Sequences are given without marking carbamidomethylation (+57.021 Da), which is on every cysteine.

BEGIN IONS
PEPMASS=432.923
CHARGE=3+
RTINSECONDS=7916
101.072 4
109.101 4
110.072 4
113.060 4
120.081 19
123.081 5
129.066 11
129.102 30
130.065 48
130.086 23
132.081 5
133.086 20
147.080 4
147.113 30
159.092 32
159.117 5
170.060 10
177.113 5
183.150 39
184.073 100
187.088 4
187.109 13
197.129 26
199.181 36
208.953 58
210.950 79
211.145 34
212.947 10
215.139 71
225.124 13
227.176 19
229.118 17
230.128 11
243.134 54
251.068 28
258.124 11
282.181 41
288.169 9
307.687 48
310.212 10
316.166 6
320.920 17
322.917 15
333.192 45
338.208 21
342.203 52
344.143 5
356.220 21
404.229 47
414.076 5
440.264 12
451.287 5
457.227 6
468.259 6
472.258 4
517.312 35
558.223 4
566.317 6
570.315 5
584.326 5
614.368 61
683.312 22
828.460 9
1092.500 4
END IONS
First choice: EIIIDVPLAWK
P(correct): 99%
Not ruled out: none close
Elemental formula: C63H101N13O16
Calculated mass: 1295.7489 Da
Source protein: Photosystem I reaction center subunit III (D9Q98_006041, A0A9D4TWZ9)
Residues: 191-201
Neutral mass: 1295.747 Da
Stretches of unproven order: E1-I2
Labelled peaks:
y1-H2O: 129.102
y1-NH3: 130.086
y1: 147.113
imm(W): 159.092
a2: 215.139
b2-H2O: 225.124
b2: 243.134
int PLA: 282.181
y5^2: 307.687
int VPL: 310.212
y2-NH3: 316.166
y2: 333.192
b3-H2O: 338.208
int IID: 342.203
b3: 356.220
y3: 404.229
b4-H2O: 451.287
int PLAW: 468.259
y4: 517.312
b5-H2O: 566.317
b5: 584.326
y5: 614.368
y7: 828.460

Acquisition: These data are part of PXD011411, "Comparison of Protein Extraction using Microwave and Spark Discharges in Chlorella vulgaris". Source organism: Chlorella vulgaris. The study compares protein extraction from the green alga Chlorella vulgaris by classical microwave treatment and by a self-developed spark discharge (plasma), and looks at protein modifications to judge which method is gentler. Proteins were recovered from the supernatant and the pellet, processed either directly after treatment or after 2 h incubation on ice. The proteins had been digested by trypsin. Instrument and fragmentation method: Q Exactive, HCD.